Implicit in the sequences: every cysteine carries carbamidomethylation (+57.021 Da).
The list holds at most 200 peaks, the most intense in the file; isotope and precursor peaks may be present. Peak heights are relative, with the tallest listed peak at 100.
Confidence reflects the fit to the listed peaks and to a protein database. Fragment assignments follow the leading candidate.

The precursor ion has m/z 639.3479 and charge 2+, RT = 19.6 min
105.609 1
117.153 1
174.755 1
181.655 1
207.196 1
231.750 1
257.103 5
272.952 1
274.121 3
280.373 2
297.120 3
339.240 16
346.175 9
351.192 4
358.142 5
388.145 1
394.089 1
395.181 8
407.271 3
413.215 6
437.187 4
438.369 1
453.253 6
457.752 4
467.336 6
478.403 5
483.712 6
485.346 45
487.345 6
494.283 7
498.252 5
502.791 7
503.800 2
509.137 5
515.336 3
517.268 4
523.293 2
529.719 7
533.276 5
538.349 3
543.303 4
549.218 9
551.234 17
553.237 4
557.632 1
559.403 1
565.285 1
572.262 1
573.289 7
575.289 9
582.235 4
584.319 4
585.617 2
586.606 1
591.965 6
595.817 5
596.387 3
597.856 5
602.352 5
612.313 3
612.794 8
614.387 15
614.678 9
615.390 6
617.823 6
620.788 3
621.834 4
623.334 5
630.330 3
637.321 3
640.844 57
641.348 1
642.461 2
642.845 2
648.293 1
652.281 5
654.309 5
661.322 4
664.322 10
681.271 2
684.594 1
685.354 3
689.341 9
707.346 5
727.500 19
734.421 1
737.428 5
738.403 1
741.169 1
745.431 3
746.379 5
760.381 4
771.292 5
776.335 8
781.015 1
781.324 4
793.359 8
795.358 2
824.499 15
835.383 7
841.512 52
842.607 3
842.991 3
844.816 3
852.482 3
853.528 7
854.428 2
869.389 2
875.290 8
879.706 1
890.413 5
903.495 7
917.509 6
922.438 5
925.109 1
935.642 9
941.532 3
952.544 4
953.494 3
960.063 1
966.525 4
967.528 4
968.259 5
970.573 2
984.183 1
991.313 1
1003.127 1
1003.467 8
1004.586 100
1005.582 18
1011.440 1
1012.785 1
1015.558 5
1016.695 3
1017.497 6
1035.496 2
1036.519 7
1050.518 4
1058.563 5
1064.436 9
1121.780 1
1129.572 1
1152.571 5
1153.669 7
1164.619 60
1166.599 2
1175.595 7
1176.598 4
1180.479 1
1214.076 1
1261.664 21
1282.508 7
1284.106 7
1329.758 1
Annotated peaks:
- 485.346: y4
- 614.387: y5 +E
- 841.512: y7 +NL
- 1004.586: y8 +Y
- 502.791: y8^2+
- 1164.619: y9 +C
- 274.121: b2 +LC
- 437.187: b3 +Y
- 551.234: b4 +N
- 664.322: b5 +L
- 793.359: b6 +E
- 890.413: b7 +P
- 467.336: y4-18
- 596.387: y5-18
- 824.499: y7-17
- 494.283: y8-17^2+
- 776.335: b6-17
- 339.240: internal PLK
- 615.390: y5 M+1
- 1005.582: y8 M+1
Leading candidate: LCYNLEPLKK
Match confidence: 99%
Precursor mass error: -2.9 ppm
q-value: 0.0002

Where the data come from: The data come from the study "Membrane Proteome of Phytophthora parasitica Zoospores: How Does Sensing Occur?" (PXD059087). Species: Phytophthora nicotianae. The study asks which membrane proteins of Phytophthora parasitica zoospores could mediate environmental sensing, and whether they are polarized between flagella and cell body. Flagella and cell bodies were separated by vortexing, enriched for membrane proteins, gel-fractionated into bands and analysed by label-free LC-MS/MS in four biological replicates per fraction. The sample: material: zoospore flagella membrane fraction; time: zoospore stage; medium: V8 liquid medium, then 2% water agar for 7 days, zoospores released in water; extract: membrane-enriched (Mem-PER), SDS-PAGE gel band in-gel tryptic digest. For digestion, trypsin was used. The instrument used was timsTOF Pro.